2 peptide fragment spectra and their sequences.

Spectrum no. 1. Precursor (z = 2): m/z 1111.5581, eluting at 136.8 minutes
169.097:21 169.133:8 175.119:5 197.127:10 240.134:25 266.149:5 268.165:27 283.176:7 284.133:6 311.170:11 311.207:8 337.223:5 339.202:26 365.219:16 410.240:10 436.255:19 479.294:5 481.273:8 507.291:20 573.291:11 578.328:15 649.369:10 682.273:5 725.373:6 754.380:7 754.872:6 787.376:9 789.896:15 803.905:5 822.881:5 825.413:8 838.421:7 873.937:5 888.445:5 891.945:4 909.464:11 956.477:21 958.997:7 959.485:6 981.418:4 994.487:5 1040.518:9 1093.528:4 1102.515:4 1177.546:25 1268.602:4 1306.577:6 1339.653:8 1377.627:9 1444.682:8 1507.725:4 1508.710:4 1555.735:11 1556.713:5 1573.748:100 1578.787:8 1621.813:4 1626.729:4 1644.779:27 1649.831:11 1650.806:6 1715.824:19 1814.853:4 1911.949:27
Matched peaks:
1573.748 y16
268.165 APV internal
1644.779 y17
1911.949 y20
339.202 APVA internal
1177.546 y12
240.134 b3
169.097 AP internal
507.291 b6
1715.824 y18
436.255 PAPVA internal
365.219 PAPV internal
578.328 b7
573.291 y6
1555.735 y16-H2O
1649.831 b18
311.170 b4
649.369 b8
197.127 PV internal
1377.627 y14
1578.787 b17
169.133 PV-CO internal
283.176 a4
1306.577 y13
266.149 PAP internal
1814.853 y19
981.418 y10
Leading candidate: AAPAPVAAPVAEPVAVEAPAVASE and a calcium ion in place of two protons (+37.947 Da), position not fixed by the fragments, fairly high, 90%

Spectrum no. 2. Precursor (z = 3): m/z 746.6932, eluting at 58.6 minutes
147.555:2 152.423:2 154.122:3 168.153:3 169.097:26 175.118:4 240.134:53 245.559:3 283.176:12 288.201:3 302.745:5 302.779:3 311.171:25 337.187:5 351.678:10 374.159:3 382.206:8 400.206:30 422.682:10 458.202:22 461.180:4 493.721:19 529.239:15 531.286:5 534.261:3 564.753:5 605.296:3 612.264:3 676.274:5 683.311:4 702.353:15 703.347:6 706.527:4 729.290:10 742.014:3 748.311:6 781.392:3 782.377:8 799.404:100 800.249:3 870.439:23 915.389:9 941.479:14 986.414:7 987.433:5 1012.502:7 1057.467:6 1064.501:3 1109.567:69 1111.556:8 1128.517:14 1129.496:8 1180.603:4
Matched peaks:
799.404 y9
1109.567 y13
240.134 AAP internal
400.206 y9²⁺
169.097 AP internal
311.171 AAPA internal
870.439 y10
702.353 y8
941.479 y11
1128.517 b14
729.290 b9-H2O
351.678 y8²⁺
915.389 b11
782.377 y9-NH3
382.206 PAAAA internal
1012.502 y12
1057.467 b13
337.187 AAPP internal
676.274 b8
461.180 b5
683.311 b9-CH4SO
175.118 y1
1180.603 y14
534.261 y6
605.296 y7
1064.501 b14-CH4SO
781.392 y9-H2O
Leading candidate: M[+15.9949]AGGQSGAAPAAAAPAAAPPAAGSSGR with an M+1 precursor, high, 99%
Monoisotopic mass: 2236.0655 Da
Bond coverage: 13 of 26

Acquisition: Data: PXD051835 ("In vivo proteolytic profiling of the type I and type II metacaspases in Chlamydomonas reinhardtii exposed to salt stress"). Sample species: Chlamydomonas reinhardtii. The study maps in vivo protease substrates of the two metacaspases (type I and type II) of the green alga Chlamydomonas reinhardtii under standard conditions and salt stress. Wild type and each metacaspase mutant were differentially labelled at protein N-termini, mixed 1:1, and N-terminal peptides enriched, giving four mixed samples (two mutants by two conditions). Conditions of this sample: material: cells; extract: N-terminal peptides enriched by strong cation exchange; mix: wild type (light label) and metacaspase mutant (heavy label). The digest was prepared with trypsin. Tandem mass spectra were obtained on Q Exactive HF by means of HCD fragmentation.